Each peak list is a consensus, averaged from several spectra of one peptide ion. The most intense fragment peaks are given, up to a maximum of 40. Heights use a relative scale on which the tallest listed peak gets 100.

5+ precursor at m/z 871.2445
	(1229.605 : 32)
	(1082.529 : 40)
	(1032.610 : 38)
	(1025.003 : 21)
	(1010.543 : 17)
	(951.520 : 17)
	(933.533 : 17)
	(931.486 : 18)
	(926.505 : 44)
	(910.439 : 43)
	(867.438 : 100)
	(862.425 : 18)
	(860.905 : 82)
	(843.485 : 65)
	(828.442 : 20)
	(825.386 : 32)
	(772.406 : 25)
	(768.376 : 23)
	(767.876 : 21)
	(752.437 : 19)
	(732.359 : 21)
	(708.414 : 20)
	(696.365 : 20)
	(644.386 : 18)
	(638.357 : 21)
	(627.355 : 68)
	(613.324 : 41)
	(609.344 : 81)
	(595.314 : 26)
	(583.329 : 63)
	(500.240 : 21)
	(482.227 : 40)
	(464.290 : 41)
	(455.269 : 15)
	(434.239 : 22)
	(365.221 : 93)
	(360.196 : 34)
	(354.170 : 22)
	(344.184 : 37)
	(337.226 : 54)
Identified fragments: {"867.438": "y7", "1082.529": "y9", "1229.605": "y10", "732.359": "y12²⁺", "767.876": "y13²⁺", "825.386": "y14²⁺", "860.905": "y15²⁺", "910.439": "y16²⁺", "1025.003": "y18²⁺", "500.240": "b4", "613.324": "b5", "951.520": "b8", "354.170": "b3-H2O", "482.227": "b4-H2O", "595.314": "b5-H2O", "344.184": "a3", "696.365": "int. PQLLED", "768.376": "y13²⁺+i"}
Plausible peptides:
- ELEQLPQLLEDLEAKLEALQTQVADASFFSQPHEQTQK (confidence 90%)
Modifications: none
Formula: C192H303N49O66
Theoretical neutral mass: 4351.1860 Da
Bonds covered: 12 of 37
Order taken from the database: E1-Q4, P6-L8, L9-Q20, T21-Q22, S27-F28, S30-Q31, P32-K38

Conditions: Organism(s): Escherichia coli. Peptide fragmentation: HCD.